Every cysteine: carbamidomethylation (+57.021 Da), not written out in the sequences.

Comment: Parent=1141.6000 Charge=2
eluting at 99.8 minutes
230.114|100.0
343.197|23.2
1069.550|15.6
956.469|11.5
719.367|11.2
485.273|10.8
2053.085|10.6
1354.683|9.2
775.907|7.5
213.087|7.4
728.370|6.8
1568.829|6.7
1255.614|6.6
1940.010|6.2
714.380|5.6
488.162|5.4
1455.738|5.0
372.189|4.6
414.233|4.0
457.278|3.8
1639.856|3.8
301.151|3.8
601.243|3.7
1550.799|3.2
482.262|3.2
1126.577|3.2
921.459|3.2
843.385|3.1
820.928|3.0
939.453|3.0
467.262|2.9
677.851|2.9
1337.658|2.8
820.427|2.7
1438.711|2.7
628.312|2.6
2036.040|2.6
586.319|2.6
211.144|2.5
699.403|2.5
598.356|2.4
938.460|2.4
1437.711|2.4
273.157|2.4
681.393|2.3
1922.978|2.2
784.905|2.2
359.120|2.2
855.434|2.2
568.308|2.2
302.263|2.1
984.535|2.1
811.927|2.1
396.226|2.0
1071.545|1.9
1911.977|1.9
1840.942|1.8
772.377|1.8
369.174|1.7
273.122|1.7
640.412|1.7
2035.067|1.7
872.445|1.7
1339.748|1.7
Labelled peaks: 230.114 y2 +PN, 343.197 y3 +L, 714.380 y8, 359.120 b3 +NDE, 488.162 b4 +E, 601.243 b5 +L, 843.385 b7 +NK, 956.469 b8 +L, 1069.550 b9 +L, 1126.577 b10 +G, 1255.614 b11 +E, 628.312 b11++, 1354.683 b12 +V, 677.851 b12++, 1455.738 b13 +T, 728.370 b13++, 1568.829 b14 +I, 784.905 b14++, 1639.856 b15 +A, 820.427 b15++, 1840.942 b18 +SGG, 1940.010 b19 +V, 2053.085 b20 +L, 213.087 y2-NH3, 482.262 y5-NH3, 938.460 b8-H2O, 939.453 b8-NH3, 1337.658 b12-NH3, 1437.711 b13-H2O, 1438.711 b13-NH3, 719.367 b13-H2O++, 1550.799 b14-H2O, 775.907 b14-H2O++, 811.927 b15-NH3++, 855.434 b16-NH3++, 1922.978 b19-NH3, 2035.067 b20-H2O, 2036.040 b20-NH3, 211.144 LP internal, 273.122 ASGG internal, 301.151 SGGV internal, 485.273 ELNK internal, 820.928 b15++ iso1
First choice: NDEELNKLLGEVTIASGGVLPN
Estimated confidence: high, 98%
Elemental formula: C98H164N26O36; Calculated monoisotopic mass: 2281.1802 Da; Mass error: +2.3 ppm; Matched intensity: 86%; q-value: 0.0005; Termini: one end was not made by the enzyme

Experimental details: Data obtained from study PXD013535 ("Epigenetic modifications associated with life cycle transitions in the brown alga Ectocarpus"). This sample is of Ectocarpus siliculosus origin. Sample conditions: strain: Ec32; material: histones from isolated nuclei; extract: acid-extracted histones, SDS-PAGE gel band, protease digest. Digestion protease: trypsin. The spectra come from Q Exactive HF-X, and fragmentation was by HCD.